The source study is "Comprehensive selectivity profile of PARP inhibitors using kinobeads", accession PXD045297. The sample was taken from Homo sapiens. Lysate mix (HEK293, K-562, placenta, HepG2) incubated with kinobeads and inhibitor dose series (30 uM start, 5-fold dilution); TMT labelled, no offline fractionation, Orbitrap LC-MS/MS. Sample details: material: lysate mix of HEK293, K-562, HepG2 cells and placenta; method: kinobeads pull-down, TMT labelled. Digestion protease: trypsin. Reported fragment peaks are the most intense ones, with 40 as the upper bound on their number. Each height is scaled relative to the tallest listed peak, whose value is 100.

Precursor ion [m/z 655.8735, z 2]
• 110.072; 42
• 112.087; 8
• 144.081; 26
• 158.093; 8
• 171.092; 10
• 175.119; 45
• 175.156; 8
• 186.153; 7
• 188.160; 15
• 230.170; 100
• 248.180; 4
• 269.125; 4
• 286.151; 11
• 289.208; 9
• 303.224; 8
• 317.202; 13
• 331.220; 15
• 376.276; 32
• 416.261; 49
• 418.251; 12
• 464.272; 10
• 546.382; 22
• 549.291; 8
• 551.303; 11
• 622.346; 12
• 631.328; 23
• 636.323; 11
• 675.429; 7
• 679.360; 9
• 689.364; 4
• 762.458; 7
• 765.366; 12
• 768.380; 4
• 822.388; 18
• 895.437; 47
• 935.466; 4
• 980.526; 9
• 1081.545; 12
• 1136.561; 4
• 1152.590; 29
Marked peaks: 376.276 y1 +K[+229.1629], 546.382 y3 +GI, 675.429 y4 +E, 762.458 y5 +S, 980.526 y7 +SM, 331.220 b1 +[+229.1629]-T, 418.251 b2 +S, 549.291 b3 +M, 636.323 b4 +S, 765.366 b5 +E, 822.388 b6 +G, 935.466 b7 +I, 303.224 a1, 230.170 tag ion
Match: [+229.1629]-TSMSEGIK[+229.1629]
Match confidence: 99%
Molecular formula: C50[13C]8H101N11[15N]2O18S; Matched intensity: 38%; Cleavages seen: 7 of 7; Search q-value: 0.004; Protein match: Serine/threonine-protein kinase 35 (STK35, Q8TDR2); Protein positions: 496-503; Protein's organism: Homo sapiens; Precursor neutral mass: 1309.732 Da; Stretches of unproven order: none